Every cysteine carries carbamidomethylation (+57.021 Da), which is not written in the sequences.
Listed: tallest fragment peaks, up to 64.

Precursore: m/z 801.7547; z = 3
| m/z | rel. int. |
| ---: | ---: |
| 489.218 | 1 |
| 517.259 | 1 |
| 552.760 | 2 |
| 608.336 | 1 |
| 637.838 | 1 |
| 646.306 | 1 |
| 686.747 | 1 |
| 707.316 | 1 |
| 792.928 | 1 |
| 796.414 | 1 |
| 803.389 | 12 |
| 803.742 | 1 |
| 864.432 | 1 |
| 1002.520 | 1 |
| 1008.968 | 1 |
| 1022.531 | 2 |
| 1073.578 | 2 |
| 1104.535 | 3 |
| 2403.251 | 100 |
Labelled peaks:
p	2403.251
y7	803.389
b10	1104.535
y9	1002.520
Shortlist: {"YRDEAAVIADLLAAKPLSSEDR": 0.60}

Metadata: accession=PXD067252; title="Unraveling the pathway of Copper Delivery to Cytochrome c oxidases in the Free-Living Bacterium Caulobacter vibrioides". The biological material was derived from Caulobacter vibrioides NA1000. Conditions of this sample: strain: NA1000; material: whole cells. Protease used: trypsin. Mass spectrometer: timsTOF Pro.